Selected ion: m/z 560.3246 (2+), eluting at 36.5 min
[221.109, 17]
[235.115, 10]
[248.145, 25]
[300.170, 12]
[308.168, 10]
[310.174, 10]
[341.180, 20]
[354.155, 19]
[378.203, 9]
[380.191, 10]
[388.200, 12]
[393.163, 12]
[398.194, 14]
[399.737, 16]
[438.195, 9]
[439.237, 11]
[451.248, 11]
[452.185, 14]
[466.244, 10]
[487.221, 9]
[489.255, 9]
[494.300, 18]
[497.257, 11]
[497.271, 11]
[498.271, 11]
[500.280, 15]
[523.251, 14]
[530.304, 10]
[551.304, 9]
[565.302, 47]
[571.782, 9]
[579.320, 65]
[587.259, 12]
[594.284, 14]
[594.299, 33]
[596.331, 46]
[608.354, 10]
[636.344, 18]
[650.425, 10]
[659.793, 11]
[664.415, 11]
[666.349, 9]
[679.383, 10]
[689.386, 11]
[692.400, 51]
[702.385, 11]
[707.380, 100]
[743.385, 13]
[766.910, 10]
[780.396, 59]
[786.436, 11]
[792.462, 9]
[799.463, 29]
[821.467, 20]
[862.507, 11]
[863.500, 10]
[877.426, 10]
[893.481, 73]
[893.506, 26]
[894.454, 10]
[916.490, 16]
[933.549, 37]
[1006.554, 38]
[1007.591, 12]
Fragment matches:
  565.302 y6
  780.396 y8 +SQ
  893.481 y9 +L
  1006.554 y10 +L
  692.400 b6
  862.507 b8 +IG
  933.549 b9 +A
  308.168 int. HIG
Candidate sequences:
1. ILLSQHIGAPA [99%]
Calculated mass: 1118.6448 Da
Precursor mass error: -9.1 ppm
Share of listed intensity explained: 26%
Backbone bonds with an ion: 7 of 10
Precursor neutral mass: 1118.635 Da
Order not shown by the fragments: S4-Q5, I7-G8, P10-A11

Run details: Proteins were subjected to digestion with trypsin.